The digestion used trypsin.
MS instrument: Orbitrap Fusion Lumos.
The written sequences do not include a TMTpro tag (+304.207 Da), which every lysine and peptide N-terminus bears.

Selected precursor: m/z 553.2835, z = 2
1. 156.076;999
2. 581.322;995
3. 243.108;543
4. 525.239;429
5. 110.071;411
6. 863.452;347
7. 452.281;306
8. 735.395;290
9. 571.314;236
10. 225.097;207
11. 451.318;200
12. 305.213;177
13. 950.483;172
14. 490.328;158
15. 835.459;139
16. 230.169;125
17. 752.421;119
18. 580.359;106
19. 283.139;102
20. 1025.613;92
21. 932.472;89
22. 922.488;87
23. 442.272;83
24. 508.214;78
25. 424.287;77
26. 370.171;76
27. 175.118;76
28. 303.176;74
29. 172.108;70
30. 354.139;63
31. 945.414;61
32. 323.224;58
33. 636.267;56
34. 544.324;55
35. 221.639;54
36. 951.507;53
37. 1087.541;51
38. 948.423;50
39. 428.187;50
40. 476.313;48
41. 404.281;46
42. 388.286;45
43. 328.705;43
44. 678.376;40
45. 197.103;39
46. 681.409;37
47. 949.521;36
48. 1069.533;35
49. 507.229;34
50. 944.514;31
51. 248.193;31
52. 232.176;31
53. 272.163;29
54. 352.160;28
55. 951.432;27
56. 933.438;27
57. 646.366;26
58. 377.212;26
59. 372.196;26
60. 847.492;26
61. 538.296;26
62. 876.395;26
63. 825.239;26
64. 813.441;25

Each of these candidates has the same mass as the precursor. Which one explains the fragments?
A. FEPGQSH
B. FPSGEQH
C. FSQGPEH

A fits best. The matched b and y ions number 10 for A, 3 for B and 3 for C.

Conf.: near certain
Peaks accounted for: {"156.076": "y1", "581.322": "b2", "243.108": "y2", "525.239": "y5", "110.071": "imm. H", "863.452": "b5", "452.281": "b1", "735.395": "b4", "225.097": "y2-H2O", "305.213": "intact tag", "950.483": "b6", "835.459": "a5", "283.139": "internal PGQ", "932.472": "b6-H2O", "922.488": "a6", "508.214": "y5-NH3", "424.287": "a1", "370.171": "internal PGQS", "354.139": "y3-NH3", "636.267": "y6-H2O", "428.187": "y4", "678.376": "b3", "507.229": "y5-H2O"}